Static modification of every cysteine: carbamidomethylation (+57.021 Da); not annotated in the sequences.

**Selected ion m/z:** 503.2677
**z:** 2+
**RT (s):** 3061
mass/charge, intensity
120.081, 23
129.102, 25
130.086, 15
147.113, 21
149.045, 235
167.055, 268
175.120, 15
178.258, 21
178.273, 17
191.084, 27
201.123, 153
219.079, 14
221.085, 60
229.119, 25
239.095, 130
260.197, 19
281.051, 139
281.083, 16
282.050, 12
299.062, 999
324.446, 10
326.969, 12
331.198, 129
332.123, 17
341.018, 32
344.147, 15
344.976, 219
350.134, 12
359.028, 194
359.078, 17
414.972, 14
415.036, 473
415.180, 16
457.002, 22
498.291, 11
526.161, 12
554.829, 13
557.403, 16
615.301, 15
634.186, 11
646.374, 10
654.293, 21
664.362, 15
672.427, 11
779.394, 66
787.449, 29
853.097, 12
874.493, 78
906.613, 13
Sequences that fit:
* MSDDIAILK (90%)
Mods: none | Chemical formula: C43H76N10O15S | Monoisotopic mass: 1004.5212 Da | Matched intensity: 7% | Backbone bonds with an ion: 6 of 8 | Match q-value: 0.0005 | Protein match: Serine protease 46 (Prss46, Q5M8S2) | Position in protein: 127-135 | Neutral mass: 1004.521 Da | Residues whose order the peaks leave open: I5-I7
Interpreted peaks: 874.49 -> y8, 787.45 -> y7, 191.08 -> a2, 129.10 -> y1-H2O, 147.11 -> y1, 260.20 -> y2, 557.40 -> y5, 130.09 -> y1-NH3, 219.08 -> b2, 672.43 -> y6
Apparently also in the isolation window: DIDSFVPSK [z=2] - 229.12 -> b2, 331.20 -> y3, 344.15 -> b3, 664.36 -> y6, 779.39 -> y7

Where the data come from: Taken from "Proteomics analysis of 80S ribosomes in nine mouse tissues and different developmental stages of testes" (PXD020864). The sample derives from Mus musculus. The digestion used trypsin. Spectra were acquired by HCD fragmentation; the instrument was Orbitrap Fusion Lumos.